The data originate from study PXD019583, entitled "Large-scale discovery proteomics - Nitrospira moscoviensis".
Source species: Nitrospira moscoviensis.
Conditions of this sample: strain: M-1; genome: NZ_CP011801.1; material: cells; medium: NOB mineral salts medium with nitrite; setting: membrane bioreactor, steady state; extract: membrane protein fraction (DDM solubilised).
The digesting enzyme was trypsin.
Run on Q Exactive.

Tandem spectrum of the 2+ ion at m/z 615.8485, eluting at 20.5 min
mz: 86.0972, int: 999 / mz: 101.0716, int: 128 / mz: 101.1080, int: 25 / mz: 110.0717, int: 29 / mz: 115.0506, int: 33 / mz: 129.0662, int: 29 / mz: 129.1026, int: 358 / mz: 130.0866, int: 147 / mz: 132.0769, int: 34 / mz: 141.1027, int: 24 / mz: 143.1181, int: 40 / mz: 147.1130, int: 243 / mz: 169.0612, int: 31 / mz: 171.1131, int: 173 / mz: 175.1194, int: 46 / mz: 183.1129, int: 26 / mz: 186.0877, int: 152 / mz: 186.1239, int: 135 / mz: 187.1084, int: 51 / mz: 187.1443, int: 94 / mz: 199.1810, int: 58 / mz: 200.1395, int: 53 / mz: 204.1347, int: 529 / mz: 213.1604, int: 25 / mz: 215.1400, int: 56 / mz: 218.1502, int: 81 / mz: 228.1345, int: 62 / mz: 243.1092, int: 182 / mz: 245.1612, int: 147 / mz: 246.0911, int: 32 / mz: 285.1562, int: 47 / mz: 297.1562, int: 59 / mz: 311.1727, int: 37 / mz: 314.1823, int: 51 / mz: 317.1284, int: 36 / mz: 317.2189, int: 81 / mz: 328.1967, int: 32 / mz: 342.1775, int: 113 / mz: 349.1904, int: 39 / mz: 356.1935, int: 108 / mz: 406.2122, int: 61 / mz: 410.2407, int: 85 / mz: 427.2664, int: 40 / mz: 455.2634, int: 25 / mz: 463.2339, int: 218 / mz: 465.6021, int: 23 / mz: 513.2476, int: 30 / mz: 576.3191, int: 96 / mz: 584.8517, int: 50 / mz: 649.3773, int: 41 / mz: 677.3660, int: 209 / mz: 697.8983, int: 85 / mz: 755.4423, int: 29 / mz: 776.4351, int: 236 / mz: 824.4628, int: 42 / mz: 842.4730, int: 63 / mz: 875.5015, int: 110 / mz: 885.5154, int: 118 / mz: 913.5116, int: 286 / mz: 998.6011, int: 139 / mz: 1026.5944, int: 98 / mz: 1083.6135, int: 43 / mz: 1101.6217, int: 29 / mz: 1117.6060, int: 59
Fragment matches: y1+ +K = 147.11; y2+ +A = 218.15; y3+ +M = 349.19; y4+ +G = 406.21; y5+ +G = 463.23; y6+ +I = 576.32; y7+ +T = 677.37; y8+ +V = 776.44; y9+ +V = 875.50; y12+ +GGQ = 1117.61; b2+ +IG = 171.11; b3+ +G = 228.13; b4+ +Q = 356.19; b5+ +V = 455.26; y1-H2O+ = 129.10; y1-NH3+ = 130.09; a2+ = 143.12; a3+ = 200.14; a4+ = 328.20; a5+ = 427.27; internal GG = 115.05; internal GQ = 186.09; internal GGQ = 243.11; internal GGM = 246.09; internal GQV = 285.16; internal GGMA = 317.13; internal GGQV = 342.18; imm(L/I) = 86.10; imm(Q) = 101.07; imm(K) = 101.11
Putative peptide: IGGQVVTIGGMAK
P(correct): 0.99
Could also be: nothing close
Modified residues: none | Calculated mass: 1229.6802 Da | Precursor mass error: +1.8 ppm | Bond coverage: 12 of 12 | Source protein: Arginine biosynthesis bifunctional protein ArgJ (argJ, A0A0K2GBD1) | Protein positions: 164-176
Further peaks fit a co-eluting peptide: TLLREAASAIGK (2+), giving y2+ = 204.13; b2+ = 215.14; y3+ = 317.22; b7+ = 755.44; b8+ = 842.47; b9+ = 913.51; b10+ = 1026.59; b11+ = 1083.61